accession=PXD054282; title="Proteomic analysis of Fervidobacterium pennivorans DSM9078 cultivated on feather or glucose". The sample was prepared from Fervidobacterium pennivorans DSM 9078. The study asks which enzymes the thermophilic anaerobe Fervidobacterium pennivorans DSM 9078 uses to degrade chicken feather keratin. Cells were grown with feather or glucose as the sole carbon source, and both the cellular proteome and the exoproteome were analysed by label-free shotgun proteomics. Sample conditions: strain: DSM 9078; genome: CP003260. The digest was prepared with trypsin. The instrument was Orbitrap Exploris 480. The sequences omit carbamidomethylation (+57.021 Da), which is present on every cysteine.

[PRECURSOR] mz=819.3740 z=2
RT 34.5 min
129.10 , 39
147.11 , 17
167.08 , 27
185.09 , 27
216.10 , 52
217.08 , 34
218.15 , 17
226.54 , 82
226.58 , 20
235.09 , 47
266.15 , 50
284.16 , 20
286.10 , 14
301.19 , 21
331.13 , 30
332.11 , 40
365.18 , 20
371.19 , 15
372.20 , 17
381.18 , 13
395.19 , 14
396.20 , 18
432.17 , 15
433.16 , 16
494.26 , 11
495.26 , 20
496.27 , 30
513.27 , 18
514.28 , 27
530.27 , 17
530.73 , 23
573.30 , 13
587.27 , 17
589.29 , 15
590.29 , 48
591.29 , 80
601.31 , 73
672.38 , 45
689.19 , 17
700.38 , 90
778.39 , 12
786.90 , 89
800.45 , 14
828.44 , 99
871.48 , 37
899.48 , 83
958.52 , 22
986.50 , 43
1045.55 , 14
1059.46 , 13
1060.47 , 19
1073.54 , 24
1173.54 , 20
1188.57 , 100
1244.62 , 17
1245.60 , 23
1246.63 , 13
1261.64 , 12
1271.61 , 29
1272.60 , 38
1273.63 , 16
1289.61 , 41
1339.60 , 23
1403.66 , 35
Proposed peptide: MRELAVQASSDTNTD
Assignment confidence: confident
Chemical formula: C64H108N20O28S | Error: -1.7 ppm | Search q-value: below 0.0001 | From protein: Flagellin (Ferpe_1849, H9UEF6) | Protein positions: 90-104 | Precursor neutral mass: 1636.733 Da | Peptide ends: one end was not made by the enzyme
What each peak is: 216.10: internal TN, 217.08: y2-H2O, 235.09: y2, 331.13: y3-H2O, 332.11: y3-NH3, 432.17: y4-H2O, 530.27: b4, 601.31: b5, 672.38: a6, 700.38: b6, 800.45: a7, 828.44: b7, 871.48: a8, 899.48: b8, 958.52: a9, 986.50: b9, 1045.55: a10, 1073.54: b10, 1188.57: b11, 1271.61: b12-H2O, 1272.60: b12-H2O iso1, 1289.61: b12, 1403.66: b13